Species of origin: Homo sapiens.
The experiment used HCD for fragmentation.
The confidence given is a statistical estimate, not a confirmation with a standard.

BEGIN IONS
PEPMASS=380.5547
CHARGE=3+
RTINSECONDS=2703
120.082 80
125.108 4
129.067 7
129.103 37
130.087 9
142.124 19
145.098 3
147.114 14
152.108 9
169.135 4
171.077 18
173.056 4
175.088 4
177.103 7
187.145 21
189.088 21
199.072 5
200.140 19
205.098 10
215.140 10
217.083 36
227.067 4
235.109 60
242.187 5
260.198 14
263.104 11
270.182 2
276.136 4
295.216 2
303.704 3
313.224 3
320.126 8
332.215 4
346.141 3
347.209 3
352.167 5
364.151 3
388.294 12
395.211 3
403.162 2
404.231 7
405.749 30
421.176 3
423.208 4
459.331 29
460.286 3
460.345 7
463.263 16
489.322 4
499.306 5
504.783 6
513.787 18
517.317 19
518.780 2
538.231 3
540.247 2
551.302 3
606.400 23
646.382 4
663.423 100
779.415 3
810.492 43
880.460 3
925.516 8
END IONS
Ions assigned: 120.08 = F immonium | 177.10 = int(FG-CO) | 187.15 = a2 | 189.09 = int(TD-CO) | 199.07 = int(TD-H2O) | 200.14 = int(AK) | 205.10 = int(FG) | 215.14 = b2 | 217.08 = int(TD) | 235.11 = int(DF-CO) | 242.19 = y2-H2O | 260.20 = y2 | 263.10 = int(DF) | 276.14 = int(GFA) | 303.70 = y5++ | 320.13 = int(DFG) | 332.22 = y6++ | 346.14 = int(TDF-H2O) | 347.21 = int(FAK) | 352.17 = int(FGF) | 364.15 = int(TDF) | 388.29 = y3 | 404.23 = int(GFAK) | 405.75 = y7++ | 421.18 = int(TDFG) | 423.21 = int(FGFA) | 459.33 = y4 | 463.26 = y8++ | 504.78 = b9++ | 513.79 = y9++ | 606.40 = y5 | 663.42 = y6 | 810.49 = y7 | 880.46 = b8 | 925.52 = y8
ID: LTDFGFAKKL
Probability: 99%
Not ruled out: none in contention
PTMs: none
Molecular formula: C55H86N12O14
Monoisotopic mass: 1138.6386 Da
Precursor mass error: +3.2 ppm
Bonds covered: 9 of 9
Neutral mass: 1138.642 Da